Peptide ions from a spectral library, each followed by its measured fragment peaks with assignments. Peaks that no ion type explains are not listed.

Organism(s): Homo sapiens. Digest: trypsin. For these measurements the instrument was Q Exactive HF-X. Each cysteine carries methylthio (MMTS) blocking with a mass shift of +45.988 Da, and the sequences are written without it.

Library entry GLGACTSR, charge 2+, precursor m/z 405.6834
112.087	8	imm. R-NH3
143.118	100	a2
158.092	21	y1-NH3
171.113	16	b2
175.119	53	y1
245.124	11	y2-NH3
262.151	7	y2
512.196	10	y4
640.254	26	y6
Confidence in the match: 0.95

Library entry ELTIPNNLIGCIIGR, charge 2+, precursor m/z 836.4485
215.138	11	a2
232.140	14	y2
243.133	9	b2
326.170	39	b3-H2O
344.181	49	b3
345.226	7	y3
439.254	82	b4-H2O
457.265	42	b4
608.318	40	y11++
608.815	45	y11++ isotope
664.326	18	y6
664.864	6	y12++
777.402	9	y7
827.450	8	precursor-H2O++
827.955	14	precursor-H2O++ isotope
991.548	6	b9-NH3
1215.630	100	y11
Confidence in the match: 0.99

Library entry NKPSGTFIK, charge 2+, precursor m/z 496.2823
120.081	11	imm. F
129.102	100	y1-H2O
130.086	13	y1-NH3
147.113	16	y1
225.134	7	b2-H2O
226.118	32	b2-NH3
242.113	5	int. PSG
243.145	5	b2
260.196	6	y2
343.160	9	int. PSGT
375.212	5	y7++
407.265	6	y3
490.229	19	int. PSGTF
565.332	5	y5
585.302	6	b6
603.315	12	int. PSGTFI
652.370	10	y6
731.404	8	y7-H2O
732.389	4	y7-NH3
749.419	65	y7
Confidence in the match: 0.99